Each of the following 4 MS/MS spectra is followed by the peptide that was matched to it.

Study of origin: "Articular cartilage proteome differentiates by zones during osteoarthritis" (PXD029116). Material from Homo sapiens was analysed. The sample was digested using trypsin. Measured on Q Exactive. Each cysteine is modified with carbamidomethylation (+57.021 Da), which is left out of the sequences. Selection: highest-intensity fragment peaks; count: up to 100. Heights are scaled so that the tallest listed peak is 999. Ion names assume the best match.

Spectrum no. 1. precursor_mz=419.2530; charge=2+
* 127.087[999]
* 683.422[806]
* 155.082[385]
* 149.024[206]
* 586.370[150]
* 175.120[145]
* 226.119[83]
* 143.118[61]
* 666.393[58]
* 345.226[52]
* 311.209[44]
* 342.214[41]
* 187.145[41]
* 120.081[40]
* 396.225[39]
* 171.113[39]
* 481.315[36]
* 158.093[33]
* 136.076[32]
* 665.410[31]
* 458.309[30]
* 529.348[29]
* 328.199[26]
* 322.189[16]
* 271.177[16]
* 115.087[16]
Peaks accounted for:
y1: 175.120
y3: 345.226
y4: 458.309
y5: 529.348
y6: 586.370
y7: 683.422
y7^2: 342.214
b2: 155.082
y1-17: 158.093
y2-17: 271.177
y3-17: 328.199
y7-17: 666.393
a2: 127.087
internal LG-28: 143.118
internal LG: 171.113
internal PGA: 226.119
internal PGALG: 396.225
Best match: GPPGALGLR (99%)
Mods: none; Explained intensity: 87%; Protein match: Collagen alpha-1(IX) chain (COL9A1, P20849)

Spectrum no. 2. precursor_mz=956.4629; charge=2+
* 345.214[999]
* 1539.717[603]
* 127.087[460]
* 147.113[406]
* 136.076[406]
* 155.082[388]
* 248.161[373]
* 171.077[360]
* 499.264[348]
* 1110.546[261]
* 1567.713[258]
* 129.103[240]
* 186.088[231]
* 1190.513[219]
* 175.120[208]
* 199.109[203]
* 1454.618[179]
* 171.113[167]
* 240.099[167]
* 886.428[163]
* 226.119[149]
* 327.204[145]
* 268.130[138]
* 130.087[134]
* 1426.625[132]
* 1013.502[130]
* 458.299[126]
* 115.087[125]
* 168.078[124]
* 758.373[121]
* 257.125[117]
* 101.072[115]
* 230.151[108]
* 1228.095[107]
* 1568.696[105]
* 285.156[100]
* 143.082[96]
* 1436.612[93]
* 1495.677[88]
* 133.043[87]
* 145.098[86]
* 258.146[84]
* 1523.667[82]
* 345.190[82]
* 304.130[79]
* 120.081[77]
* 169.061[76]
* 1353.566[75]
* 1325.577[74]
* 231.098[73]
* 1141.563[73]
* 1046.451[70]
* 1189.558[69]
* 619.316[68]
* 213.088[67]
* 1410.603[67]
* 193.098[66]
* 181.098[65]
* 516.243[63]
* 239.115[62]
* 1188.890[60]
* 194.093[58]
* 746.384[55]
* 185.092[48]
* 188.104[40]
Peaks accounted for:
y1: 147.113
y2: 248.161
y3: 345.214
y4: 458.299
b2: 231.098
b4: 516.243
b6: 758.373
b7: 886.428
b8: 1046.451
b10: 1190.513
b11: 1353.566
b12: 1454.618
b13: 1567.713
y1-18: 129.103
y1-17: 130.087
y2-18: 230.151
y3-18: 327.204
b2-18: 213.088
b12-18: 1436.612
a11: 1325.577
a12: 1426.625
a13: 1539.717
Q immonium: 101.072
C(cam) immonium: 133.043
Y immonium: 136.076
Best match: TEEREIQCSGYTLPTK (99%)
Mods: only the fixed ones; Explained intensity: 50%; Protein match: Cartilage intermediate layer protein 1 (CILP, O75339)

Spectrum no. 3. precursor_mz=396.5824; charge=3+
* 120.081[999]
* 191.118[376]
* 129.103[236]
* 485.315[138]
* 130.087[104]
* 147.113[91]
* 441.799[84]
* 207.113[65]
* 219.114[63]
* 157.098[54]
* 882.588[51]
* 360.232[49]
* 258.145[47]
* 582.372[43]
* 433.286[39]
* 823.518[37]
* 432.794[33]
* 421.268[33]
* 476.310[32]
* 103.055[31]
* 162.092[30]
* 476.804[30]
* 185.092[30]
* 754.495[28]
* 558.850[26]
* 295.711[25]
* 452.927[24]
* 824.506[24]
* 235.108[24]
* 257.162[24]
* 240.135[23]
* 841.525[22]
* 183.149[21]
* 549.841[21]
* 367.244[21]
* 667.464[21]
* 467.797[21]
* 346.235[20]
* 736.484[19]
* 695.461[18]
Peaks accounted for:
y1: 147.113
y7: 882.588
y7^2: 441.799
y8^2: 485.315
y9^2: 558.850
b2: 219.114
y1-18: 129.103
y1-17: 130.087
y2-18: 257.162
y2-17: 258.145
y7-17^2: 433.286
y8-18^2: 476.310
y8-17^2: 476.804
y9-18^2: 549.841
a2: 191.118
internal SP-28: 157.098
internal SP: 185.092
internal FS-28: 207.113
internal FS: 235.108
internal PLR: 367.244
internal PLRKLQ: 736.484
F immonium: 120.081
Best match: AFSPLRKLQK (90%)
Mods: none; Explained intensity: 84%; Protein match: Biglycan (BGN, P21810)

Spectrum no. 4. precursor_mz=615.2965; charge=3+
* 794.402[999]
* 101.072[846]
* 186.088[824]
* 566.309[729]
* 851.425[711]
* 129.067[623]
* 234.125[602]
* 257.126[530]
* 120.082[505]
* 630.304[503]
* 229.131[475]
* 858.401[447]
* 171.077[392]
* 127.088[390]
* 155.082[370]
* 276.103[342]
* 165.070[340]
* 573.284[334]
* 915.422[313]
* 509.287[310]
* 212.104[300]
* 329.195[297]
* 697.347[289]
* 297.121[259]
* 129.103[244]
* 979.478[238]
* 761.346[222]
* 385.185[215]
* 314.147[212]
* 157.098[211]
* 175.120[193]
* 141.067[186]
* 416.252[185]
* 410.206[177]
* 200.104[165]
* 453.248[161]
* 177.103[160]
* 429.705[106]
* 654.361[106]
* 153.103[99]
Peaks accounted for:
y1: 175.120
y3: 329.195
y5: 573.284
y6: 630.304
y7: 761.346
y8: 858.401
y8^2: 429.705
y9: 915.422
b2: 129.067
b3: 186.088
b4: 257.126
b5: 385.185
b8: 654.361
y5-64: 509.287
y6-64: 566.309
y7-64: 697.347
y8-64: 794.402
y9-64: 851.425
y10-64: 979.478
a2: 101.072
a4: 229.131
internal GGAQ: 314.147
Best match: AGGAQLGVM(ox)QGPMGPM(ox)GPR (99%)
Mods: oxidation on M9 and oxidation on M16; Explained intensity: 65%; Protein match: Collagen alpha-1(II) chain (COL2A1, P02458)